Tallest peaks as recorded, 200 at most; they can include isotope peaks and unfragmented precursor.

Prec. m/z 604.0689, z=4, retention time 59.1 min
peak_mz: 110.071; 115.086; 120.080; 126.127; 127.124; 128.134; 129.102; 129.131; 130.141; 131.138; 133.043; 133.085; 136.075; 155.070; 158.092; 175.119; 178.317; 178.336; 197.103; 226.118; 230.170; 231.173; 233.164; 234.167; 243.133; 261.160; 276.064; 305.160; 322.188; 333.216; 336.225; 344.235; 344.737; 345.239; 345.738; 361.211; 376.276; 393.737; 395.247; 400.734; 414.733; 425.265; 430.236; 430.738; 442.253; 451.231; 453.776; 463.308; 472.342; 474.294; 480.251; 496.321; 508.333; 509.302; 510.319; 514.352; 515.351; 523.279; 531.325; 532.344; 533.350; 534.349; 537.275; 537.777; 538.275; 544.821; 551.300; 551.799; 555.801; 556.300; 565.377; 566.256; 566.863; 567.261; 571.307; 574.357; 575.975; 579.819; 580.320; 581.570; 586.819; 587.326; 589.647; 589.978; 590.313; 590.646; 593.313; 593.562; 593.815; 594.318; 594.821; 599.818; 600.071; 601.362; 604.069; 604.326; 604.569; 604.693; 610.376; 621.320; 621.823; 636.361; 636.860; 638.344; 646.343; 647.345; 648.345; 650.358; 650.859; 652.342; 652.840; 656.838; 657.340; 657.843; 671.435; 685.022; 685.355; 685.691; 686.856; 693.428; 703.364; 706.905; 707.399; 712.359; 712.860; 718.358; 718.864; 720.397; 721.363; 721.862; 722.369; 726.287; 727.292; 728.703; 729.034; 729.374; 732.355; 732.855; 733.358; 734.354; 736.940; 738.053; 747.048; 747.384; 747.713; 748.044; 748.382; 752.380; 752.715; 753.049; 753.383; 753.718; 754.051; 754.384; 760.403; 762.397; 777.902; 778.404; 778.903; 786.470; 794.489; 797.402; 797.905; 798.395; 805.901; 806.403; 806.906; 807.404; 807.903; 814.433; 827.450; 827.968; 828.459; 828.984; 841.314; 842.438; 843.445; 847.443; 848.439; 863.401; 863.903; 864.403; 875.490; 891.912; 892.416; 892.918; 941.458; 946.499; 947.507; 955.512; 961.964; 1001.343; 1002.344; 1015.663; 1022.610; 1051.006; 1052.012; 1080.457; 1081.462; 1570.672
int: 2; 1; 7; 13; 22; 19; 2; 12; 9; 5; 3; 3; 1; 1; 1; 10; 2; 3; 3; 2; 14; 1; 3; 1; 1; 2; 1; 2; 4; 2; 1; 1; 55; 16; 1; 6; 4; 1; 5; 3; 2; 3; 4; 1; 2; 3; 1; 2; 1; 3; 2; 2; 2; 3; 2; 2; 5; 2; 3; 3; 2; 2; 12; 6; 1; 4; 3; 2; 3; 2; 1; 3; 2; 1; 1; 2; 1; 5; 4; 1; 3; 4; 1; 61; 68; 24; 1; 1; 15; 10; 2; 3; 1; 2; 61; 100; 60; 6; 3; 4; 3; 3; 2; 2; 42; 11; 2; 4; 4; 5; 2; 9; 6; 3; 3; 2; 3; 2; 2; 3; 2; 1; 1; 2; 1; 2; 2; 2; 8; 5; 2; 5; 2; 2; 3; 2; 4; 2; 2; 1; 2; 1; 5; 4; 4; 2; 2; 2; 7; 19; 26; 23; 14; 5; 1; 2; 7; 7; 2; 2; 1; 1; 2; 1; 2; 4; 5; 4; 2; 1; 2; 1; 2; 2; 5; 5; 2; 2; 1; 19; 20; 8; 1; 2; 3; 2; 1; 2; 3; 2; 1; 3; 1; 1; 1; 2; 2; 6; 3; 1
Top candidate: [TMT6plex]-MLGN[Deamidated]GRLEAMC[Carbamidomethyl]FDGVK[TMT6plex]R
Assignment confidence: 99%
Mods: a TMT 6/10/11-plex tag on the N-terminus, deamidation on N4, carbamidomethylation on C11 and a TMT 6/10/11-plex tag on K16
Formula: C97[13C]8H175N27[15N]2O29S3
Monoisotopic mass: 2412.2482 Da
Error: -0.7 ppm
Share of listed intensity explained: 63%
Organism: Homo sapiens
Annotated peaks: y1 (175.12) | y4^2 (344.74) | y7^2 (555.80) | y8^2 (621.32) | y9^2 (656.84) | y10^2 (721.36) | y11^2 (777.90) | y13^3 (589.98) | y16^3 (685.02) | b1 (361.21) | b2 (474.29) | b4 (646.34) | b5 (703.36) | b6^2 (430.24) | b8^2 (551.30) | b9^2 (586.82) | b10^2 (652.34) | b11^2 (732.36) | b13^2 (863.40) | b14^2 (891.91) | b16^3 (747.05) | y1-17 (158.09) | y2-17 (515.35) | y4-17 (671.44) | y4-17^2 (336.23) | y5-17 (786.47) | y5-17^2 (393.74) | y10-18^2 (712.36) | y12-17^2 (847.44) | b6-17 (842.44) | a1 (333.22) | prec-17^4 (599.82) | prec^4 (604.07) | LE internal (243.13) | GVK[TMT6plex] internal (514.35) | immonium F (120.08) | immonium C(cam) (133.04) | whole tag (230.17) | reporter (126.13) | reporter (127.12) | reporter (128.13) | reporter (129.13) | reporter (130.14) | reporter (131.14) | whole tag isotope (231.17) | y4^2 isotope (345.24) | y4^2 2nd isotope (345.74) | b6^2 isotope (430.74) | b8^2 isotope (551.80) | y7^2 isotope (556.30) | b9^2 isotope (587.33) | y13^3 isotope (590.31) | y13^3 2nd isotope (590.65) | prec-17^4 isotope (600.07) | prec^4 isotope (604.33) | y8^2 isotope (621.82) | b4 isotope (647.35) | b4 2nd isotope (648.35) | b10^2 isotope (652.84) | y9^2 isotope (657.34) | y9^2 2nd isotope (657.84) | y16^3 isotope (685.36) | y16^3 2nd isotope (685.69) | y10-18^2 isotope (712.86) | y10^2 isotope (721.86) | y10^2 2nd isotope (722.37) | b11^2 isotope (732.86) | b11^2 2nd isotope (733.36) | b16^3 isotope (747.38) | b16^3 2nd isotope (747.71) | b16^3 3rd isotope (748.04) | y11^2 isotope (778.40) | y11^2 2nd isotope (778.90) | b6-17 isotope (843.45) | b13^2 isotope (863.90) | b13^2 2nd isotope (864.40) | b14^2 isotope (892.42) | b14^2 2nd isotope (892.92)

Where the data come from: Sample organism: Homo sapiens. Experimental condition: material: cultured cells. Protease for the digest: trypsin. Instrument and fragmentation method: Orbitrap Fusion Lumos, HCD.